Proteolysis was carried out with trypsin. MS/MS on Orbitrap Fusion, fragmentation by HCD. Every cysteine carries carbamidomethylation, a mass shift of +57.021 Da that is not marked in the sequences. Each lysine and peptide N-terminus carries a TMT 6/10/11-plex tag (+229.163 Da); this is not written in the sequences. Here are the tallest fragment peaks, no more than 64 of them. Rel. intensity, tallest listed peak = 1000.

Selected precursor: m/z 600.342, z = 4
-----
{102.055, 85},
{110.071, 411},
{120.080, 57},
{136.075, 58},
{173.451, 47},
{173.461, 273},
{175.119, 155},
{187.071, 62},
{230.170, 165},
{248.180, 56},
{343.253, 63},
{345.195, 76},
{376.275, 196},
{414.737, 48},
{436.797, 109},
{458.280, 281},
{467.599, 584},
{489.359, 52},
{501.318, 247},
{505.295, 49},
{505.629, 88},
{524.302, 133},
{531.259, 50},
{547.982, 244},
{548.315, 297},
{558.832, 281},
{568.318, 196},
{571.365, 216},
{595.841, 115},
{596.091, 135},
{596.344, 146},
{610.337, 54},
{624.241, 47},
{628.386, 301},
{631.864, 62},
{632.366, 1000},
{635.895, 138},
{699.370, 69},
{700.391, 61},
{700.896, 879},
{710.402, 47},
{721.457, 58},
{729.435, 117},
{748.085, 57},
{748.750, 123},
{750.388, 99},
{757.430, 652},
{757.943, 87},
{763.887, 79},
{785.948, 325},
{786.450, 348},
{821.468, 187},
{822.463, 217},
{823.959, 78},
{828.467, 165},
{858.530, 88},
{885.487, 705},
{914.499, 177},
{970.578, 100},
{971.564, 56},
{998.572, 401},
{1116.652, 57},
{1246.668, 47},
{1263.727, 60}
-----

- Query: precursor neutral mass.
  First m/z − 1.00728, then × 4: 2397.339 Da.

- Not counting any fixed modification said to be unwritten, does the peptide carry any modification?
  No, none.

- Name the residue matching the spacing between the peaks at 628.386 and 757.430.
  With a residue mass of 129.043, glutamate (E) matches the gap of 129.044.

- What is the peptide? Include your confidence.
  DILGEAGLHFDELNKLR
Estimated confidence: 99%

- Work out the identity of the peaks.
  Imm-E = 102.055; Imm-H = 110.071; Imm-F = 120.080; y1 = 175.119; GE internal = 187.071; cleaved tag = 230.170; b1 = 345.195; y5(2+) = 436.797; b2 = 458.280; y9(3+) = 467.599; y6(2+) = 501.318; y10(3+) = 505.295; y10(3+)+i = 505.629; y11(3+) = 524.302; y12(3+) = 547.982; y12(3+)+i = 548.315; y7(2+) = 558.832; b9(2+) = 568.318; b3 = 571.365; prec-18(4+) = 595.841; prec-17(4+) = 596.091; prec-17(4+)+i = 596.344; b4 = 628.386; y8(2+) = 632.366; b11(2+) = 699.370; y9(2+) = 700.896; a5 = 729.435; b5 = 757.430; b12(2+) = 763.887; y11(2+) = 785.948; y11(2+)+i = 786.450; y12(2+) = 821.468; b6 = 828.467; b7 = 885.487; y14(2+) = 914.499; a8 = 970.578; b8 = 998.572; y7 = 1116.652; y8 = 1263.727

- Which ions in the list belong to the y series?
  y1, y5, y6, y7, y8, y9, y10, y11, y12 and y14.

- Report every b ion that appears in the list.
  b1, b2, b3, b4, b5, b6, b7, b8, b9, b11 and b12.

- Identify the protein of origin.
  Intraflagellar transport protein 20 homolog (IFT20, Q8IY31), residues 4 to 20.

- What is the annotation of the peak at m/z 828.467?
  The peak at m/z 828.467 is the ion b6, which here means the first 6 residues (DILGEA), charge 1+.